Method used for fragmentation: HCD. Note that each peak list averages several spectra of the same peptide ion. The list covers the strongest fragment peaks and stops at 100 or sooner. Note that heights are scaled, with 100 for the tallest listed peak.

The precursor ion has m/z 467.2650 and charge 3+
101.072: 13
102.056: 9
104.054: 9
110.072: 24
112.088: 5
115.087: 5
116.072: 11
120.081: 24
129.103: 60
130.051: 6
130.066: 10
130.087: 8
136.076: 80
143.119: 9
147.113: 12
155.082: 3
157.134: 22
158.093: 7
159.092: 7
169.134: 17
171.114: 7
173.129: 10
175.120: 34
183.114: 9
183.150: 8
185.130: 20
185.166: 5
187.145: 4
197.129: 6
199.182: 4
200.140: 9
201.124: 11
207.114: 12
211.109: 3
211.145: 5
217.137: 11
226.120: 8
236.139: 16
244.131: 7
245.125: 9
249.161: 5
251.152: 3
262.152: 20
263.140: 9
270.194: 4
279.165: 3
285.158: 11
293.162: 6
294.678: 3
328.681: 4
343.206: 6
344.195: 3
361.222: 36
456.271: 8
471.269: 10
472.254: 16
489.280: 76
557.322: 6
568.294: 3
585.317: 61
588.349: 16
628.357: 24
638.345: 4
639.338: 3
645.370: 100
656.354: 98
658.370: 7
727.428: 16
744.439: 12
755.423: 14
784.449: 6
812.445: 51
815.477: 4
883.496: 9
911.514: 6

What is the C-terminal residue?
Arginine, symbol R.

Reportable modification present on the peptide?
The answer is no.

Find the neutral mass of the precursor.
Evaluating 3 × (m/z − 1.00728) gives 1398.773 Da.

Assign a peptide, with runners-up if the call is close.
RLWEAVGVQVSR
Confidence: very strong, 99%

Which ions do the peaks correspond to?
175.120: y1
262.152: y2
361.222: y3
489.280: y4
588.349: y5
294.678: y5++
645.370: y6
744.439: y7
815.477: y8
270.194: b2
456.271: b3
585.317: b4
293.162: b4++
656.354: b5
328.681: b5++
755.423: b6
812.445: b7
911.514: b8
158.093: y1-NH3
245.125: y2-NH3
343.206: y3-H2O
344.195: y3-NH3
471.269: y4-H2O
472.254: y4-NH3
236.139: y4-H2O++
568.294: b4-NH3
638.345: b5-H2O
557.322: a4
628.357: a5
727.428: a6
784.449: a7
143.119: int. AV-CO
171.114: int. AV
285.158: int. GVQ
101.072: Q immonium
102.056: E immonium
112.088: R-NH3 immonium
159.092: W immonium
639.338: b5-H2O M+1

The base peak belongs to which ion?
At m/z 645.370: y6, corresponding to the last 6 residues (GVQVSR), charge 1+.

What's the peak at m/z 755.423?
The peak at m/z 755.423 comes from b6, that is, the first 6 residues (RLWEAV), charge 1+.